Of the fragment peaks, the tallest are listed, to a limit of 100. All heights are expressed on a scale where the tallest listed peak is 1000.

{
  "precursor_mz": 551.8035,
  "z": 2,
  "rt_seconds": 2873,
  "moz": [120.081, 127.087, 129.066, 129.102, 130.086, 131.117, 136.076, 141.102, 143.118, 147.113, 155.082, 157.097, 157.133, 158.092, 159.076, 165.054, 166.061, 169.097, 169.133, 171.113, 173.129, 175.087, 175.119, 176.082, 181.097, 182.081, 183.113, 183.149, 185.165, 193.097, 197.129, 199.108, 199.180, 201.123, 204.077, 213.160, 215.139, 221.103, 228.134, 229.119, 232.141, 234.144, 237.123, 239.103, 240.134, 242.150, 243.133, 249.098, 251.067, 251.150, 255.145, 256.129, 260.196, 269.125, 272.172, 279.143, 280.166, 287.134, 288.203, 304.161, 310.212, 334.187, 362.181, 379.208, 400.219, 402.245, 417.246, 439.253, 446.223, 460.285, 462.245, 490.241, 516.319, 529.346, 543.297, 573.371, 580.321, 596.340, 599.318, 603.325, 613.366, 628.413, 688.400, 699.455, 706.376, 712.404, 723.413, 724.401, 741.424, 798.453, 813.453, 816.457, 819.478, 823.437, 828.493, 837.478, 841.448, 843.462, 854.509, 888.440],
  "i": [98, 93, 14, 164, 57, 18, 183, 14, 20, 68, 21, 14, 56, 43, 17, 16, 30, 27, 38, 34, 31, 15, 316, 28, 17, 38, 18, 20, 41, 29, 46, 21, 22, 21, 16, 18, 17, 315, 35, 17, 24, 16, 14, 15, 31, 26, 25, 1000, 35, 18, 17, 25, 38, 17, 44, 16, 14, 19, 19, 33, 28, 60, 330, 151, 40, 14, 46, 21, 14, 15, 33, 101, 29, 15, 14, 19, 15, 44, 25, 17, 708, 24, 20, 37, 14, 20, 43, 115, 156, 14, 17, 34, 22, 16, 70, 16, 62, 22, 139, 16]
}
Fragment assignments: 175.119 -> y1 | 304.161 -> y2 | 417.246 -> y3 | 516.319 -> y4 | 613.366 -> y5 | 741.424 -> y6 | 854.509 -> y7 | 249.098 -> b2 | 362.181 -> b3 | 490.241 -> b4 | 158.092 -> y1-17 | 287.134 -> y2-17 | 596.340 -> y5-17 | 723.413 -> y6-18 | 724.401 -> y6-17 | 837.478 -> y7-17 | 221.103 -> a2 | 334.187 -> a3 | 462.245 -> a4 | 169.133 -> int. PV-28 | 185.165 -> int. VL-28 | 197.129 -> int. PV | 213.160 -> int. VL | 215.139 -> int. LE-28 | 242.150 -> int. LQ | 243.133 -> int. LE | 251.150 -> int. HL | 310.212 -> int. PVL | 379.208 -> int. HLQ | 439.253 -> int. PVLE
Proposed sequence: [-17.0265]-QHLQPVLER
Reliability: almost certain, 99%
Modifications: cyclisation to pyroglutamate on the N-terminus; Elemental formula: C49H79N15O14; Monoisotopic mass: 1101.5931 Da; Precursor error: -0.6 ppm; Share of listed intensity explained: 65%; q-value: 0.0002; Measured neutral mass: 1101.592 Da

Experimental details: Proteolysis: trypsin.